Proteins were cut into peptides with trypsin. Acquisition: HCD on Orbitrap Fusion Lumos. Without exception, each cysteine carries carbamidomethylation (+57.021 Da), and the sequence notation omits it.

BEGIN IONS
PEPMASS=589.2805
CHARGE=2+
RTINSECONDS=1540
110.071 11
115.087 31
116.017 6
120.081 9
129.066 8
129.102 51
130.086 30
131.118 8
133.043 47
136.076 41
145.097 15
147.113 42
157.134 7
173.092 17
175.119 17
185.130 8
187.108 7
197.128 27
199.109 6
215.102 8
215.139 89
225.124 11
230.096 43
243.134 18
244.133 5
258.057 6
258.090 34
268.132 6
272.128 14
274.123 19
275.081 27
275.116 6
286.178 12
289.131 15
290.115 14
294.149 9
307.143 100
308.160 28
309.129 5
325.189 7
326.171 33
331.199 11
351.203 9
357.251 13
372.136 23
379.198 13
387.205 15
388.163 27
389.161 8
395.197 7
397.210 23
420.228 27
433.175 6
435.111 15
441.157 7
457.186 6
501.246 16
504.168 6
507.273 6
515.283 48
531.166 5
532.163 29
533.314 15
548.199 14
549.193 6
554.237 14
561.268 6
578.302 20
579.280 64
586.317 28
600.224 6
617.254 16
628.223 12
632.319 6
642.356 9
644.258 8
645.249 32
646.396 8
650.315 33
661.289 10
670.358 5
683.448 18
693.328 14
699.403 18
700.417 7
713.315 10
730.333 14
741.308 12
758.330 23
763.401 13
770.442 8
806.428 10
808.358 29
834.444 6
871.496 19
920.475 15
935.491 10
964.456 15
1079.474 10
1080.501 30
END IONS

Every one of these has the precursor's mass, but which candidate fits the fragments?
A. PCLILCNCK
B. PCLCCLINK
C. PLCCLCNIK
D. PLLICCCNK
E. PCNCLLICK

Answer: E, PCNCLLICK. In terms of matched b and y ions, the counts are 5 for A, 4 for B, 2 for C, 2 for D and 13 for E.

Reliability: secure, 99%
Annotated peaks:
ion	m/z
y1	147.113
y2	307.143
y3	420.228
y4	533.314
y5	646.396
y6	806.428
y7	920.475
y8	1080.501
b2	258.090
b3	372.136
b4	532.163
b5	645.249
b6	758.330
y1-H2O	129.102
y1-NH3	130.086
y2-H2O	289.131
y2-NH3	290.115
b5-NH3	628.223
b6-NH3	741.308
a2	230.096
a4	504.168
a5	617.254
a6	730.333
CLL internal	387.205
NCL internal	388.163
CNC internal	435.111
NCLL internal	501.246
CNCL internal	548.199
imm C(cam)	133.043